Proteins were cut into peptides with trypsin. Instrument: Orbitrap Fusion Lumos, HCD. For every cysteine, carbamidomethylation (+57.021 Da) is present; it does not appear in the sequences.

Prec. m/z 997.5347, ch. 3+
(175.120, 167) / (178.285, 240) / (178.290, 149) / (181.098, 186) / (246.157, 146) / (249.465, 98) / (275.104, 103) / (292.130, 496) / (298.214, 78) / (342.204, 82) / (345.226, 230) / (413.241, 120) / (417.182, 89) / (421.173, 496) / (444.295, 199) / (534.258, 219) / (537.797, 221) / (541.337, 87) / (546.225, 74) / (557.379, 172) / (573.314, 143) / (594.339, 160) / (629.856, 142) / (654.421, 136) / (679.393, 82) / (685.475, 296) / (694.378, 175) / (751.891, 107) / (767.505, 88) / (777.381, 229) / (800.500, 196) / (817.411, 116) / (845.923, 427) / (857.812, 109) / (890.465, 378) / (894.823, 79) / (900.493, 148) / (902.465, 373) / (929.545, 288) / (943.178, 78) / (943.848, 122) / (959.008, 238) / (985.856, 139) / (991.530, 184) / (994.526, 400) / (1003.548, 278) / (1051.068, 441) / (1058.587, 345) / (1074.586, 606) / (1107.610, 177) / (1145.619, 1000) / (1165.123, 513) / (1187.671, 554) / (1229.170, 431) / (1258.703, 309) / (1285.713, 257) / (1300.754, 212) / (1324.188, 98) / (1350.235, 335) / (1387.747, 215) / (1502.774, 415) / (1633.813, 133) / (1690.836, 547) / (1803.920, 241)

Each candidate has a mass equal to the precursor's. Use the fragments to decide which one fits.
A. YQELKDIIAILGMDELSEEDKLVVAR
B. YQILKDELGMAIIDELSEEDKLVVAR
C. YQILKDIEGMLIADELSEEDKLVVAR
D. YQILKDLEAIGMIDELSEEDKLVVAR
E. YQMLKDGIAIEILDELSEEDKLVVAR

YQELKDIIAILGMDELSEEDKLVVAR (A). Match counts for b and y ions: 43 for A, 24 for B, 22 for C, 28 for D and 19 for E.

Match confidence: 99%
Fragment ions: 175.120 -> y1; 246.157 -> y2; 275.104 -> b2-NH3; 292.130 -> b2; 298.214 -> int IIA; 342.204 -> int DII; 345.226 -> y3; 413.241 -> int DIIA; 417.182 -> int LGMD; 421.173 -> b3; 444.295 -> y4; 534.258 -> b4; 537.797 -> b9++; 557.379 -> y5; 573.314 -> y10++; 594.339 -> b10++; 629.856 -> y11++; 679.393 -> b12++; 685.475 -> y6; 694.378 -> y12++; 751.891 -> y13++; 777.381 -> b6; 800.500 -> y7; 817.411 -> y14++; 845.923 -> y15++; 890.465 -> b7; 900.493 -> y24+++; 902.465 -> y16++; 929.545 -> y8; 943.178 -> y25+++; 959.008 -> y17++; 991.530 -> p-H2O+++; 994.526 -> y18++; 1003.548 -> b8; 1051.068 -> y19++; 1058.587 -> y9; 1074.586 -> b9; 1107.610 -> y20++; 1145.619 -> y10; 1165.123 -> y21++; 1187.671 -> b10; 1229.170 -> y22++; 1258.703 -> y11; 1285.713 -> y23++; 1300.754 -> b11; 1350.235 -> y24++; 1387.747 -> y12; 1502.774 -> y13; 1633.813 -> y14; 1690.836 -> y15; 1803.920 -> y16